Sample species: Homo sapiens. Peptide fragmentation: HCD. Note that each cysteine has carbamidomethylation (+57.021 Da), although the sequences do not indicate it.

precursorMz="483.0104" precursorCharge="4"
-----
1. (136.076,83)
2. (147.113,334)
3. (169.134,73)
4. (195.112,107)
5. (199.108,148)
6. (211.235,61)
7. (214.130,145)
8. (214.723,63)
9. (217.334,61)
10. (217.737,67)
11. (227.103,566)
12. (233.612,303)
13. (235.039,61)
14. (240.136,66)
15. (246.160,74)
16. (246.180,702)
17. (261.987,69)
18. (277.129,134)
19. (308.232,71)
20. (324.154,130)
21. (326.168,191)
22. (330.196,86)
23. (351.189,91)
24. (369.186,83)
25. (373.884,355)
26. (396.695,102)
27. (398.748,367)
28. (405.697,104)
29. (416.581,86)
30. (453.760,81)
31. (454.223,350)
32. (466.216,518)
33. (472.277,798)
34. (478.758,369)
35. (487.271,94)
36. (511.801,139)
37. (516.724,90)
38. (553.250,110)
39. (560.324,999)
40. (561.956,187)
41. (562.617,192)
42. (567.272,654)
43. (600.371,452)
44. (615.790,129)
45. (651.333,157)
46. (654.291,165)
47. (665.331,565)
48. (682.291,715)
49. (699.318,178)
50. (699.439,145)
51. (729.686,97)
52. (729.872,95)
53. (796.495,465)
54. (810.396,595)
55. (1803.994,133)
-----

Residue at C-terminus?
Residue: lysine (K).

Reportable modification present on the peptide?
Yes. Present: deamidation on N4.

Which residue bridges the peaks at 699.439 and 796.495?
Gap: 97.056 | Match: proline (P) | Residue mass: 97.053

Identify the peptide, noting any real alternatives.
GRHN(deam)SEKPPEPVKPEVK (99%)

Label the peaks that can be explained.
y10^2: 560.324
y4: 472.277
b6: 682.291
y2: 246.180
b10^2: 567.272
b7: 810.396
PE internal: 227.103
b12^2: 665.331
b4: 466.216
y7: 796.495
y5: 600.371
precursor-NH3^4: 478.758
y7^2: 398.748
y10^3: 373.884
b8^2: 454.223
y1: 147.113
b4^2: 233.612
EPV internal: 326.168
b15^3: 561.956
a6: 654.291
PE-CO internal: 199.108
b2: 214.130
y6: 699.439
y9^2: 511.801
b5^2: 277.129
PPE internal: 324.154
b11^2: 615.790
b5: 553.250
PP internal: 195.112
b7^2: 405.697
b7-H2O^2: 396.695
b3: 351.189
y11^3: 416.581

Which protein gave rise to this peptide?
Cysteine and histidine-rich domain-containing protein 1 (CHORDC1, Q9UHD1), residues 62 to 78.

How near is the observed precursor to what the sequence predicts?
We calculate m/z 483.0102, so the error is +0.5 ppm.